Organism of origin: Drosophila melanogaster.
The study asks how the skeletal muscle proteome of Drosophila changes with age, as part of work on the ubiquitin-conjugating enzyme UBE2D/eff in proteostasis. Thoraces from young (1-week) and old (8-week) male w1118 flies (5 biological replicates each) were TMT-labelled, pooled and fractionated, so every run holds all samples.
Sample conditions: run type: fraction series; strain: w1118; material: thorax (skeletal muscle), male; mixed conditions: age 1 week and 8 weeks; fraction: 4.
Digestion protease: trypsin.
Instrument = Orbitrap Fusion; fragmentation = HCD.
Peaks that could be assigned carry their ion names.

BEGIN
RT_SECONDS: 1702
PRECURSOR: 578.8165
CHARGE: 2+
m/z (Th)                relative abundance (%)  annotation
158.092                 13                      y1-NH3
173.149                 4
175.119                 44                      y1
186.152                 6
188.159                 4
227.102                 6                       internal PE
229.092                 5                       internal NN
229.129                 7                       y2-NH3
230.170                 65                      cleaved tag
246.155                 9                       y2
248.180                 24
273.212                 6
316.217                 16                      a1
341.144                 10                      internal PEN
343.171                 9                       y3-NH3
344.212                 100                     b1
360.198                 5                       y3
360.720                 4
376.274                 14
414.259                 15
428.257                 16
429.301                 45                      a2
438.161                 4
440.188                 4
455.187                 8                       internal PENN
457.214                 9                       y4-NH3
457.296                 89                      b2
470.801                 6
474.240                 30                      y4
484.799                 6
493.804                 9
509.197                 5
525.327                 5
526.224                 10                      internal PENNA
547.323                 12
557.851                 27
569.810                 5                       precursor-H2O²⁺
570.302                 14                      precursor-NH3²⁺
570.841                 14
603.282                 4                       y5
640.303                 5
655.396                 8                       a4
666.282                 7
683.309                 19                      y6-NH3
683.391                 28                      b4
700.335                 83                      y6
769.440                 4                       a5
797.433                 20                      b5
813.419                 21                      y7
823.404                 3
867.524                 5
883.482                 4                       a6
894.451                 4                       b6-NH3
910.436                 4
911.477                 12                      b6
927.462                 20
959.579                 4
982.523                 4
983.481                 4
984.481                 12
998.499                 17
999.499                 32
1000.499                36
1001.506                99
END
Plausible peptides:
  [TMT6plex]-NIPENNAR - 99%
Modifications: a TMT 6/10/11-plex tag on the N-terminus | Formula: C45[13C]4H82N15[15N]O16 | Precursor mass error: -1.3 ppm | Intensity explained: 62% | Bond coverage: 7 of 7 | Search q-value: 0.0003 | From protein: Large ribosomal subunit protein uL30m (mRpL30, Q8SYI9) | Taxon: Drosophila melanogaster